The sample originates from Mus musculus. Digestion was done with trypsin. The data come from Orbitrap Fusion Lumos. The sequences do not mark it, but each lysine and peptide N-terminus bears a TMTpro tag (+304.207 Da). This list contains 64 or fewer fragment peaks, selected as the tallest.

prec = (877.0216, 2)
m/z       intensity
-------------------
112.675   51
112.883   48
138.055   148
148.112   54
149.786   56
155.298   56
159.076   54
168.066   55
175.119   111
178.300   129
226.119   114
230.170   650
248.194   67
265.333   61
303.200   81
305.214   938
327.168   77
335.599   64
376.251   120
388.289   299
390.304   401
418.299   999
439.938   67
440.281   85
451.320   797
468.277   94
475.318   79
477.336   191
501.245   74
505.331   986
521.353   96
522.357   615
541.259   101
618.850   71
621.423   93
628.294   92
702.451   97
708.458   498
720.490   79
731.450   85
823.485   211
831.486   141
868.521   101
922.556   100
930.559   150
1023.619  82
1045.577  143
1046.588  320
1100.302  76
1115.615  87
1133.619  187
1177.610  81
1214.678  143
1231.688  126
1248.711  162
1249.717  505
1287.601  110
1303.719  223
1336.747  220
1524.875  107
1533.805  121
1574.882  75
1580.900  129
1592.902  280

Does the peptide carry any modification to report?
Reportable modification: yes; deamidation on N7.

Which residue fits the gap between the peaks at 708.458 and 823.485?
The step is 115.027; asparagine (N) with deamidation has residue mass 115.027 and matches it.

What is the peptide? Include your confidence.
LSPQTVN[+0.9840]SVAK
Match probability: 99%

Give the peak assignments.
| m/z | ion |
|---|---|
| 226.119 | internal PQ |
| 305.214 | tag ion |
| 327.168 | internal PQT |
| 390.304 | a1 |
| 418.299 | b1 |
| 451.320 | y1 |
| 477.336 | a2 |
| 505.331 | b2 |
| 522.357 | y2 |
| 541.259 | internal PQTVN[+0.9840] |
| 621.423 | y3 |
| 628.294 | internal PQTVN[+0.9840]S |
| 708.458 | y4 |
| 823.485 | y5 |
| 831.486 | b5 |
| 922.556 | y6 |
| 930.559 | b6 |
| 1045.577 | b7 |
| 1231.688 | b9 |
| 1248.711 | y9 |

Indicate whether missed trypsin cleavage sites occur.
No.

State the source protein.
Sorcin (Sri, Q6P069), residues 136 to 146.

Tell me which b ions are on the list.
b1, b2, b5, b6, b7 and b9.